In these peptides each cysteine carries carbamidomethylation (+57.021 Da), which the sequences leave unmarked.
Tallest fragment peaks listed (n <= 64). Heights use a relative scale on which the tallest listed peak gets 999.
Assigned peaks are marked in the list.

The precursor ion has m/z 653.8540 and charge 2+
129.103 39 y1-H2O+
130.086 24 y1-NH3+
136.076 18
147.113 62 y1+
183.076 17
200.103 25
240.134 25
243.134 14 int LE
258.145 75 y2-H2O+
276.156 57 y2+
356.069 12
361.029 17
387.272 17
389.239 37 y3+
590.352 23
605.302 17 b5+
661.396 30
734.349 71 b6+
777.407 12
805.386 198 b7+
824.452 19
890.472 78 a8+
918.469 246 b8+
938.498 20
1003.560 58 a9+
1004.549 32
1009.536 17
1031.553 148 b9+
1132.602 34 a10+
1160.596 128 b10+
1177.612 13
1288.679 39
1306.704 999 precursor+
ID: RFATEEALLEK, 99%
Modifications: none | Elemental formula: C58H95N15O19 | Monoisotopic mass: 1305.6929 Da | Precursor error: +0.4 ppm | Bonds covered: 6 of 10 | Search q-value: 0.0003 | Observed mass: 1305.693 Da | Order not shown by the fragments: R1-E5

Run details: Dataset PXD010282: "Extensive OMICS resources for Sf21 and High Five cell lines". The study's record names Spodoptera frugiperda and Trichoplusia ni. Experimental condition: strain: High Five; material: cells; extract: tryptic peptides, high pH reversed-phase prefractionated; method: MaxQuant Andromeda peak list, HCD FTMS. Enzyme: trypsin. Fragment m/z values are singly charged equivalents where a charge could be assigned, and as recorded otherwise.